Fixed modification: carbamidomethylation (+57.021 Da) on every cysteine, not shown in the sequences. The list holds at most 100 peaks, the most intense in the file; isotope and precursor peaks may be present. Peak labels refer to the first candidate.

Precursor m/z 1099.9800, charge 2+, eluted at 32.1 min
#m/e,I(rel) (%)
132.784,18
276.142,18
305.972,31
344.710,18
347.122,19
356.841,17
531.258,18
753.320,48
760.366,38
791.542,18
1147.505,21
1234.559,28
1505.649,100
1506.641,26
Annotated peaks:
  531.26 y7
  753.32 y19^2
  760.37 y10
  1147.51 y15
  1234.56 y16
  1505.65 y19
  1506.64 y19 isotope
Matches:
1. AYSGSDLPSSSSGGAN[+0.9840]GTAGGGGGAR	low
Neutral mass: 2197.945 Da

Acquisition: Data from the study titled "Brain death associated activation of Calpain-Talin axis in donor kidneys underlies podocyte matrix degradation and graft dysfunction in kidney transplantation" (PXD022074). The specimen is from Homo sapiens. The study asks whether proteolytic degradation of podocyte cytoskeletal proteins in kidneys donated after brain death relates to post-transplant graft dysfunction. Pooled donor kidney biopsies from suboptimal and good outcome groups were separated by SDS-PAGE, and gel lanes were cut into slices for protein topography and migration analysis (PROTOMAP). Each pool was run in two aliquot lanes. Experimental condition: run type: fraction series; material: kidney cortex biopsy, pooled; fraction: gel slice 18. The protein sample was treated with trypsin for digestion. The mass spectrometer was Q Exactive HF.